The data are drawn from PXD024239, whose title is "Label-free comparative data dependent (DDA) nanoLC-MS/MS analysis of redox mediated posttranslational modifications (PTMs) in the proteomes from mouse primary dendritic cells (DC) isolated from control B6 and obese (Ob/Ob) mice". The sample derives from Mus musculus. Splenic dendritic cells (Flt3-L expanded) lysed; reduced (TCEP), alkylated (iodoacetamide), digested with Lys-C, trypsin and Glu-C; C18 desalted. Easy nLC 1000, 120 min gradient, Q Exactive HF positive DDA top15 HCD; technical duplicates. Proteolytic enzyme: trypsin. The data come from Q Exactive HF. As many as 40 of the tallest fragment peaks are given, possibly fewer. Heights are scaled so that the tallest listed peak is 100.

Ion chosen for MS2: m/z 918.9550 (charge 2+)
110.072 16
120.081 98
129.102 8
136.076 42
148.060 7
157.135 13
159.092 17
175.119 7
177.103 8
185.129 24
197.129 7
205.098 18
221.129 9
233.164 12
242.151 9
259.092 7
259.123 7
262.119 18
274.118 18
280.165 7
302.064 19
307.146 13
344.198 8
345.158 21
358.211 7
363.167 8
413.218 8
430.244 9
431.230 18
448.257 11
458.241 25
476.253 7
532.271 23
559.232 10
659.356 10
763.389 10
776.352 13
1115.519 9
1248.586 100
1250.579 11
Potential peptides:
1) IAGSFLPFLDEDRLED: high, 90%
PTMs: none; Formula: C83H125N19O28; Error: +0.7 ppm; Intensity explained: 48%; Species: Mus musculus; Neutral mass: 1835.895 Da; Termini: one end was not made by the enzyme; Order taken from the database: I1-A2, S4-F5, P7-D10, E11-D12, R13-D16
Identified fragments:
* 532.271 = y4
* 776.352 = y6
* 1248.586 = y10
* 185.129 = b2
* 242.151 = b3
* 476.253 = b5
* 458.241 = b5-H2O
* 157.135 = a2
* 448.257 = a5
* 363.167 = AGSF internal
* 120.081 = immonium F